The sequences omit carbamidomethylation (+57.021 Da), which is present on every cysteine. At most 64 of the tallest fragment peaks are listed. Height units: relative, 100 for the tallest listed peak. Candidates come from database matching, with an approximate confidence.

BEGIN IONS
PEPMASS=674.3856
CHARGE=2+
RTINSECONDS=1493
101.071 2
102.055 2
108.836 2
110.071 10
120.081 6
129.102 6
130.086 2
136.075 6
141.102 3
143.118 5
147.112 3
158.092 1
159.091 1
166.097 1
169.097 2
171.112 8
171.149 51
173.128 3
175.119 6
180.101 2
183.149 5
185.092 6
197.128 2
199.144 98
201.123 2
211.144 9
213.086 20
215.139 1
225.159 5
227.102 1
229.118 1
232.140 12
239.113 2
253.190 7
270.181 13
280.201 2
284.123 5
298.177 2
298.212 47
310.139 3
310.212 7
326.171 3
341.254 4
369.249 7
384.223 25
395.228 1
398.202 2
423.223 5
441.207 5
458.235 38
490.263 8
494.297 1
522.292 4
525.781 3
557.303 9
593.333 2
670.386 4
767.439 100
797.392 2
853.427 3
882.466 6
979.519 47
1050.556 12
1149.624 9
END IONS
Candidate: VVVAPDPLVPEGR
P(correct): 0.99
Calculated mass: 1346.7558 Da | Precursor mass error: +0.6 ppm | Bonds covered: 10 of 12 | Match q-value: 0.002
Annotation:
175.119,y1 +R
232.140,y2 +G
458.235,y4 +PE
557.303,y5 +V
670.386,y6 +L
767.439,y7 +P
384.223,y7++
882.466,y8 +D
979.519,y9 +P
490.263,y9++
1050.556,y10 +A
525.781,y10++
1149.624,y11 +V
199.144,b2 +VV
298.212,b3 +V
369.249,b4 +A
158.092,y1-NH3
441.207,y4-NH3
280.201,b3-H2O
171.149,a2
341.254,a4
141.102,internal AP-CO
143.118,internal VA-CO
169.097,internal AP
171.112,internal VA
183.149,internal PL-CO
185.092,internal PD-CO
197.128,internal VP
211.144,internal PL
213.086,internal PD
227.102,internal PE
270.181,internal VVA
284.123,internal APD
310.139,internal PDP
310.212,internal PLV
326.171,internal DPL
423.223,internal PDPL
522.292,internal PDPLV
102.055,imm(E)

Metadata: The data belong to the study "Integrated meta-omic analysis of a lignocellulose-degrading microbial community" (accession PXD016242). Sample details: organism: SEM1b microbial consortium (Ruminiclostridium thermocellum, Coprothermobacter proteolyticus, Methanothermobacter thermautotrophicus and others); material: cells from culture; medium: spruce cellulose medium; time: 13 h. Enzymatic digestion was performed using trypsin. Data were collected with HCD fragmentation on Q Exactive.